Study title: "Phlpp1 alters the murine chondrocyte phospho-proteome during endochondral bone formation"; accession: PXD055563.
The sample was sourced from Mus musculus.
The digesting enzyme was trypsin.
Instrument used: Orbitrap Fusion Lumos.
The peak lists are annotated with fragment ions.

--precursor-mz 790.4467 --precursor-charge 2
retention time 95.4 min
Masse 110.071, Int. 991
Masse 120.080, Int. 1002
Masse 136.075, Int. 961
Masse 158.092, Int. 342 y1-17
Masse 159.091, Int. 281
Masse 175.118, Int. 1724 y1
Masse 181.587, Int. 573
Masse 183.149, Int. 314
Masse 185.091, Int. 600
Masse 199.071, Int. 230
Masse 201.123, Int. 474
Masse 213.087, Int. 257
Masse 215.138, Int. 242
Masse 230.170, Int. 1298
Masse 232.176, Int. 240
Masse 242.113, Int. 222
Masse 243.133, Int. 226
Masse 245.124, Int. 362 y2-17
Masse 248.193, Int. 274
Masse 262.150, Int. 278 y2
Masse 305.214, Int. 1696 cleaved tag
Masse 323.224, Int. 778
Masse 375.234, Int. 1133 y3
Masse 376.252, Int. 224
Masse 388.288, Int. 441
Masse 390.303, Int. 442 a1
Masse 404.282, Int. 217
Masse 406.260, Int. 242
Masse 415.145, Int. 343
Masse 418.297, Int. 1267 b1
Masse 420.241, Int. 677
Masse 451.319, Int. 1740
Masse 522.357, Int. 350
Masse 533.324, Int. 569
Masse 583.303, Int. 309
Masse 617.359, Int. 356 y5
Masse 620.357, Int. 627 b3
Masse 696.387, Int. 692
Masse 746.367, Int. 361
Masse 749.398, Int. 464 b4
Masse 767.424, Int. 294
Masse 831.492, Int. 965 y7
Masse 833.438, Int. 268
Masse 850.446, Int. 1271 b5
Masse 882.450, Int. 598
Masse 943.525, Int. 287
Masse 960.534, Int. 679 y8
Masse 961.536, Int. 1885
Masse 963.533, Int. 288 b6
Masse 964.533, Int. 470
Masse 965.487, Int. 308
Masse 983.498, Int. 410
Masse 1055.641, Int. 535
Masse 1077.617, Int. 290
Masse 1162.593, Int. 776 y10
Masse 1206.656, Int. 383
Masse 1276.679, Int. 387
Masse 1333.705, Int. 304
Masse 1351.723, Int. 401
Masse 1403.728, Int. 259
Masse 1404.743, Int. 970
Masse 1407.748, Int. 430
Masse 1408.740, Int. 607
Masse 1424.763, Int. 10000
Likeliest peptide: [TMTpro]-LSDETLLEISR, very strong, 99%
Mods: a TMTpro tag on the N-terminus
Formula: C62[13C]7H119N15[15N]2O24
Theoretical neutral mass: 1578.8789 Da
Explained intensity: 27%
Bond coverage: 8 of 10
From protein: Hexokinase-2 (Hk2, O08528)
Location: 31-41
Observed mass: 1578.879 Da
Residues the ladder does not order: S2-D3, L7-E8